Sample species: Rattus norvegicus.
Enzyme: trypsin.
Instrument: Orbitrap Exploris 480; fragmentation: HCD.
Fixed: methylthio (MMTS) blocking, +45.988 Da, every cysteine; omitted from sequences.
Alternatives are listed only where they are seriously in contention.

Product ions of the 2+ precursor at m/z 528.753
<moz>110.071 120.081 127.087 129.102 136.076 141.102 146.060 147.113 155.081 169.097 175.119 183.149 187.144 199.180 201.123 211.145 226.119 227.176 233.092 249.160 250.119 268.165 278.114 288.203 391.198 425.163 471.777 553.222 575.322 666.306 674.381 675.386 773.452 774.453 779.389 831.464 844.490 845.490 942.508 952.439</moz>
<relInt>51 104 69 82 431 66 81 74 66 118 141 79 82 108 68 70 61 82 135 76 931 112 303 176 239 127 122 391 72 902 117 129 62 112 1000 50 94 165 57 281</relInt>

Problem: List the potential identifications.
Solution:
1) NYLLQCTR	high

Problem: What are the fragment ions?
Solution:
136.076: immonium Y
175.119: y1
199.180: internal LL-CO
227.176: internal LL
250.119: a2
278.114: b2
391.198: b3
425.163: y3
553.222: y4
666.306: y5
779.389: y6

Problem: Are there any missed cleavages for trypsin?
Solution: No, none.

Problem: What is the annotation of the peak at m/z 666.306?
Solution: m/z 666.306, ion y5, the last 5 residues (LQCTR), charge 1+.